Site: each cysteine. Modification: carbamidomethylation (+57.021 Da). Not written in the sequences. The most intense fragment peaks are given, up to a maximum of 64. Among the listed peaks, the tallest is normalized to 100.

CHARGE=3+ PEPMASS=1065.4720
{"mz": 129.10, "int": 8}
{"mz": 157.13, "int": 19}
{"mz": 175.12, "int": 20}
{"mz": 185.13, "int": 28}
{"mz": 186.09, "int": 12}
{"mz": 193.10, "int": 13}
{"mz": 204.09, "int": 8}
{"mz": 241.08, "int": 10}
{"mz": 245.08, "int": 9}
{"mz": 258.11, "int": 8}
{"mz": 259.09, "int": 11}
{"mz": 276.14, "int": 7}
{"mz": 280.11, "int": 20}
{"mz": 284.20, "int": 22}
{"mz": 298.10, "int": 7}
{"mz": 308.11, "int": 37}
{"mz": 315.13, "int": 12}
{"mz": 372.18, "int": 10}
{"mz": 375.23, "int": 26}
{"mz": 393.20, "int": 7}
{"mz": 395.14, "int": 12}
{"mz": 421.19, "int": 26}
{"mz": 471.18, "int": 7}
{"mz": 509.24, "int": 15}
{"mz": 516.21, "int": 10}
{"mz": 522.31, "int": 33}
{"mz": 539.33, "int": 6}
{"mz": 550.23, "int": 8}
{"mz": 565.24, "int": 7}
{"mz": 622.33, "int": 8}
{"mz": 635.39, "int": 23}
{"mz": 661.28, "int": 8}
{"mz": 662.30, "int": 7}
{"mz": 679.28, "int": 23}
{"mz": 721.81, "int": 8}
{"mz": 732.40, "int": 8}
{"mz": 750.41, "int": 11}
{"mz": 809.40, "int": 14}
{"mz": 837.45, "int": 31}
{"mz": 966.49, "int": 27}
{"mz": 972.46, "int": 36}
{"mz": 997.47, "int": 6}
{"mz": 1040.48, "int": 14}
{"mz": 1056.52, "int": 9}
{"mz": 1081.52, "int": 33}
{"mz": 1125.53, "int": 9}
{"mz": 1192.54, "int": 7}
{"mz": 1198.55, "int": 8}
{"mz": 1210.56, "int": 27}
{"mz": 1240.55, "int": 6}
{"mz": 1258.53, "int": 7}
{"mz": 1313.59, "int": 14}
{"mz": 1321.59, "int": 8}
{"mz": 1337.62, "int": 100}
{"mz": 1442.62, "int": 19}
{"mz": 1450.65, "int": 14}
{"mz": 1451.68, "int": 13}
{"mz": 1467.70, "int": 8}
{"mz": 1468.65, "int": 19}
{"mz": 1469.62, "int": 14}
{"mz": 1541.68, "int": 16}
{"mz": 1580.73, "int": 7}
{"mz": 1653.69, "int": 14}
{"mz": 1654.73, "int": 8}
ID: ALVLDCHYPEDEVGQEEEDESDIFSIR, probability 99%
Theoretical neutral mass: 3193.4034 Da | Precursor mass error: -2.9 ppm | Backbone bonds with an ion: 18 of 26 | Protein: Complement component 1 Q subcomponent-binding protein, mitochondrial (C1QBP, F7AJM6) | Protein positions: 178-204 | Organism: Equus caballus | Residues whose order the peaks leave open: A1-L2, L4-H7, P9-E10, G14-Q15, S25-I26
Peaks accounted for:
m/z 157.13: a_2
m/z 175.12: y_1
m/z 185.13: b_2
m/z 186.09: internal-GQ
m/z 241.08: internal-EE-18
m/z 245.08: internal-ED
m/z 258.11: internal-QE
m/z 259.09: internal-EE
m/z 284.20: b_3
m/z 315.13: internal-GQE
m/z 375.23: y_3
m/z 522.31: y_4
m/z 635.39: y_5
m/z 721.81: b_12(2+)
m/z 732.40: y_6-18
m/z 750.41: y_6
m/z 809.40: b_7
m/z 837.45: y_7
m/z 966.49: y_8
m/z 972.46: b_8
m/z 1081.52: y_9
m/z 1192.54: y_10-18
m/z 1198.55: b_10
m/z 1210.56: y_10
m/z 1313.59: b_11
m/z 1321.59: y_11-18
m/z 1442.62: b_12
m/z 1468.65: y_12
m/z 1541.68: b_13

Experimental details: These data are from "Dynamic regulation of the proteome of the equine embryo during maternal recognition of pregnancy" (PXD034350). Species sampled: Equus caballus. Embryo samples concentrated on 10K Amicon filters, short SDS-PAGE, in-gel reduction, alkylation, LysC and trypsin digestion; nano-LC on a 50 cm C18 EasySpray column coupled to a Q Exactive HF-X, data-dependent acquisition, MaxQuant analysis. Sample conditions: material: embryo (conceptus). Proteolysis: trypsin. Peptides were fragmented with HCD.